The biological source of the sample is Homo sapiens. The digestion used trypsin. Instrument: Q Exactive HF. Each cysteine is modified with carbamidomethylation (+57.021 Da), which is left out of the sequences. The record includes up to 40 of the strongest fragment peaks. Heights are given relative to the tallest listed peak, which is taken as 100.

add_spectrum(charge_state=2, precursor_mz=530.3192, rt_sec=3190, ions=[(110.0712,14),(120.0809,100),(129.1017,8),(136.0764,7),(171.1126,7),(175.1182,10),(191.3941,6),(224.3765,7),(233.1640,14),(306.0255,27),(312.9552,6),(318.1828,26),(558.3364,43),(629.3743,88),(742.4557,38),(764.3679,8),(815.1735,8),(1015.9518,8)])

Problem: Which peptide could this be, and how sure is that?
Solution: LGFIAGVINR
Match confidence: 0.99
Other possibilities: n/a

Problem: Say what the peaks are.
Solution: {"175.12": "y1", "558.34": "y5", "629.37": "y6", "742.46": "y7", "171.11": "b2", "318.18": "b3", "120.08": "imm F"}

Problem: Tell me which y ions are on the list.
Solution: y1, y5, y6 and y7.

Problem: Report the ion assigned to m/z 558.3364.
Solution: The peak at m/z 558.3364 belongs to y5, i.e. the last 5 residues (GVINR), charge 1+.

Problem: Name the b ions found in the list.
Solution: b2 and b3.

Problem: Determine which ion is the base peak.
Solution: The peak at m/z 120.0809 is assigned to imm F, which represents the immonium ion of phenylalanine.